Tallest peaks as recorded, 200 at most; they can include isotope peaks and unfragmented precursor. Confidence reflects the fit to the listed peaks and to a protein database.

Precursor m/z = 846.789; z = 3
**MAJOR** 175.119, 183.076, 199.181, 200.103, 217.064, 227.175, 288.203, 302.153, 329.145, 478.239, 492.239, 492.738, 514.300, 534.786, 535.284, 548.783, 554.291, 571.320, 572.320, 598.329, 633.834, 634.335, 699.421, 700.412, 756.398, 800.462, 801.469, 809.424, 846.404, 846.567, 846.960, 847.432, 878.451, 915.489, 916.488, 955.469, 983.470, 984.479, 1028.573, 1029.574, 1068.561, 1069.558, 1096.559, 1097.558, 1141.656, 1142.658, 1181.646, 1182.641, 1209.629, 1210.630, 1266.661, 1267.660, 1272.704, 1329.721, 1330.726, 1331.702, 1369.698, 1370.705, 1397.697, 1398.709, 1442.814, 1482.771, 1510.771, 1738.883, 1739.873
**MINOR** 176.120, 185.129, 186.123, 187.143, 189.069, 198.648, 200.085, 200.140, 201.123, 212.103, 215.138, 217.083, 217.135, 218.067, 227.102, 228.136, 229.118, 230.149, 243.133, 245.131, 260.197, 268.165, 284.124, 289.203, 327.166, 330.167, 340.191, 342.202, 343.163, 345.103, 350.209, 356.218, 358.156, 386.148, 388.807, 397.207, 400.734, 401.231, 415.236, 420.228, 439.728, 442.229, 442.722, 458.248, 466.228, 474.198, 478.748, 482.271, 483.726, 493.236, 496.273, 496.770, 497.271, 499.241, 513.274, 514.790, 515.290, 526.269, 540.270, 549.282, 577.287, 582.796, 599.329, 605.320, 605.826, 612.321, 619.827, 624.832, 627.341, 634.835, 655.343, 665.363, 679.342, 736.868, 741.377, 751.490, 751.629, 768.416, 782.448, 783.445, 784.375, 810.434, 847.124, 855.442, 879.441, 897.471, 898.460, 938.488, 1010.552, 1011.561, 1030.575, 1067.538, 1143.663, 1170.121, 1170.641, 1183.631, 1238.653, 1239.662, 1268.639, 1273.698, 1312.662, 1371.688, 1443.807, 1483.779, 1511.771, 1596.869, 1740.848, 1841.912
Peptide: AQELRPNC(pam)LLGMLLDTKGPEIR
How sure: high
Mods: propionamide on C8 | Order taken from the database: A1-Q2, P6-N7, P19-E20
Labelled peaks:
* 571.320 = y5
* 800.462 = y7
* 915.489 = y8
* 1028.573 = y9
* 288.203 = y2
* 1329.721 = y12
* 1266.661 = b11
* 916.488 = y8 13C
* 492.239 = b8²⁺
* 1029.574 = y9 13C
* 699.421 = y6
* 1141.656 = y10
* 801.469 = y7 13C
* 1096.559 = b9
* 1267.660 = b11 13C
* 1397.697 = b12
* 175.119 = y1
* 1330.726 = y12 13C
* 633.834 = b11²⁺
* 983.470 = b8
* 1068.561 = a9
* 598.329 = b5
* 572.320 = y5 13C
* 1369.698 = a12
* 200.103 = b2
* 199.181 = internal-LL-CO
* 1142.658 = y10 13C
* 548.783 = b9²⁺
* 514.300 = y4
* 1398.709 = b12 13C
* 227.175 = internal-LL
* 1097.558 = b9 13C
* 1181.646 = a10
* 492.738 = b8²⁺ 13C
* 1442.814 = y13
* 1272.704 = y11
* 1209.629 = b10
* 1510.771 = b13
* 329.145 = b3
* 634.335 = b11²⁺ 13C
* 1069.558 = a9 13C
* 1738.883 = b15
* 183.076 = b2-NH3
* 302.153 = internal-LGM
* 809.424 = b7
* 554.291 = y5-NH3
* 1182.641 = a10 13C
* 1739.873 = b15 13C
* 1370.705 = a12 13C
* 1210.630 = b10 13C
* 984.479 = b8 13C
* 897.471 = y8-H2O
* 212.103 = internal-PN
* 1010.552 = y9-H2O
* 898.460 = y8-NH3
* 549.282 = b9²⁺ 13C
* 1030.575 = y9 13C2
* 284.124 = internal-GPE
* 400.734 = y7²⁺
* 1273.698 = y11 13C
* 386.148 = internal-PNC(pam)
* 230.149 = internal-TK
* 1443.807 = y13 13C
* 243.133 = internal-EL
* 458.248 = y8²⁺
* 229.118 = internal-LD
* 783.445 = y7-NH3
* 189.069 = internal-GM
* 1511.771 = b13 13C
* 634.835 = b11²⁺ 13C2
* 215.138 = internal-EL-CO
* 514.790 = y9²⁺
* 1170.121 = y20²⁺
* 350.209 = y6²⁺
* 605.826 = b10²⁺ 13C
* 1011.561 = y9-H2O 13C
* 483.726 = b8-NH3²⁺
* 599.329 = b5 13C
* 217.135 = internal-ML-CO
* 201.123 = internal-LD-CO
* 397.207 = internal-GPEI
* 401.231 = y7²⁺ 13C
* 227.102 = internal-PE
* 810.434 = b7 13C
* 605.320 = b10²⁺
* 665.363 = y12²⁺
* 782.448 = y7-H2O
* 342.202 = internal-LLD
* 217.083 = internal-DT
* 289.203 = y2 13C
* 1143.663 = y10 13C2
* 442.229 = b4
* 493.236 = b8²⁺ 13C2
* 415.236 = internal-LLGM
* 245.131 = internal-ML
* 186.123 = internal-KG
* 330.167 = internal-LDT
* 540.270 = b9-NH3²⁺
* 624.832 = b11-H2O²⁺

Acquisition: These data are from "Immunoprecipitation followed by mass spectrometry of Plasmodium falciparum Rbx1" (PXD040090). Sample organism: Plasmodium falciparum 3D7. Interaction partners of the Plasmodium falciparum RING-box protein Rbx1 were identified by Myc-Trap immunoprecipitation from parasites episomally expressing myc-tagged PfRbx1. Wild type D10 parasites processed the same way served as the control, with three experiments each. Digestion protease: trypsin. Instrument: Q Exactive HF, HCD.